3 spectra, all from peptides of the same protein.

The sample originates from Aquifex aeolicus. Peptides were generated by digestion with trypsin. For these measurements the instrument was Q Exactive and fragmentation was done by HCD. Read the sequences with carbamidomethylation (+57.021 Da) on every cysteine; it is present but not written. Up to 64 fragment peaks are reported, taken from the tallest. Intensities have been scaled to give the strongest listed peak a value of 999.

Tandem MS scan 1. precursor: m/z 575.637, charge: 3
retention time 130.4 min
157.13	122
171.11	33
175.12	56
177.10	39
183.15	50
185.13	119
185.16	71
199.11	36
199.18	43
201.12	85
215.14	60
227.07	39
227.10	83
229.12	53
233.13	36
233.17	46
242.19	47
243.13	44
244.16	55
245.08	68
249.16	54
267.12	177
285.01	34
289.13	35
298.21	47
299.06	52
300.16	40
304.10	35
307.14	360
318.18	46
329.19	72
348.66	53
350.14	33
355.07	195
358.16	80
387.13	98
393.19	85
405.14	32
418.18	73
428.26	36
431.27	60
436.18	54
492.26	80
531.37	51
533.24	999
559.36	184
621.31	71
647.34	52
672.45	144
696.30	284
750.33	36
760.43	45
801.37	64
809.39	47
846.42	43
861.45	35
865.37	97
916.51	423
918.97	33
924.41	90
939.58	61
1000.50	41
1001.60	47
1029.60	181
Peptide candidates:
1. KIFGLLEDLYPECK 0.99
Fragment ions: 307.14 = y2 | 436.18 = y3 | 533.24 = y4 | 267.12 = y4^2 | 696.30 = y5 | 348.66 = y5^2 | 809.39 = y6 | 924.41 = y7 | 242.19 = b2 | 559.36 = b5 | 672.45 = b6 | 916.51 = b8 | 1029.60 = b9 | 289.13 = y2-H2O | 418.18 = y3-H2O | 1001.60 = a9 | 171.11 = int. GL | 199.11 = int. PE-CO | 201.12 = int. DL-CO | 215.14 = int. LE-CO | 227.07 = int. ED-H2O | 227.10 = int. PE | 229.12 = int. DL | 243.13 = int. LE | 245.08 = int. ED | 318.18 = int. IFG | 358.16 = int. LED | 387.13 = int. PEC | 431.27 = int. IFGL

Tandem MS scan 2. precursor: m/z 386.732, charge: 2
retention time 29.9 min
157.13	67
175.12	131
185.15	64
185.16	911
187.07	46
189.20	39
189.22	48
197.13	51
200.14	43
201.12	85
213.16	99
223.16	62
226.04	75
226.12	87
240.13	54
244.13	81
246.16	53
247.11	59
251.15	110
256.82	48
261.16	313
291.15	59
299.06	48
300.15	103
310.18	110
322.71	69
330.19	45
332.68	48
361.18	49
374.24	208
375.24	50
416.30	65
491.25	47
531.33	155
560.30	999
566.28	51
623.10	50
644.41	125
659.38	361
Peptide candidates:
1. LVGELNK 0.90
Fragment ions: 261.16 = y2 | 374.24 = y3 | 560.30 = y5 | 659.38 = y6 | 330.19 = y6^2 | 213.16 = b2 | 244.13 = y2-NH3 | 185.16 = a2 | 187.07 = int. GE | 300.15 = int. GEL

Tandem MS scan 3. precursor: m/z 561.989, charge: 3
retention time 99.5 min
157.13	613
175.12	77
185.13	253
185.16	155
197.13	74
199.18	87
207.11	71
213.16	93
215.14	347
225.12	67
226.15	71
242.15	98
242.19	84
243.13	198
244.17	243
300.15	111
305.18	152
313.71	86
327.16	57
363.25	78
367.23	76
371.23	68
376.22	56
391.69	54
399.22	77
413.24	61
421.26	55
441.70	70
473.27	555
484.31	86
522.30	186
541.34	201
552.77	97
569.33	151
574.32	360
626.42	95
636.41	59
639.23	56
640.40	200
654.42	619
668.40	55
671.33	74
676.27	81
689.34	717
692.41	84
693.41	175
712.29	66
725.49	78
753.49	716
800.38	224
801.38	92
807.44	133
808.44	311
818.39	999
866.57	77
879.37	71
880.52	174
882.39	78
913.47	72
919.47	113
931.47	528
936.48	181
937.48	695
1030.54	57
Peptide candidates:
1. LKELGIVLEDTPAGTK 0.99
Fragment ions: 305.18 = y3 | 376.22 = y4 | 473.27 = y5 | 574.32 = y6 | 689.34 = y7 | 818.39 = y8 | 931.47 = y9 | 1030.54 = y10 | 242.19 = b2 | 371.23 = b3 | 484.31 = b4 | 541.34 = b5 | 654.42 = b6 | 753.49 = b7 | 866.57 = b8 | 671.33 = y7-H2O | 800.38 = y8-H2O | 913.47 = y9-H2O | 636.41 = b6-H2O | 626.42 = a6 | 725.49 = a7 | 185.16 = int. IV-CO | 213.16 = int. IV | 215.14 = int. EL-CO | 225.12 = int. EL-H2O | 243.13 = int. EL | 300.15 = int. ELG | 327.16 = int. TPAG | 413.24 = int. ELGI

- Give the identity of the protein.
  Cysteine--tRNA ligase (cysS, O67163).

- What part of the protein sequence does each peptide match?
  LVGELNK (376-382), KIFGLLEDLYPECK (414-427), LKELGIVLEDTPAGTK (473-488).

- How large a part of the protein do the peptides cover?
  Covered residues: 37/495 (7%).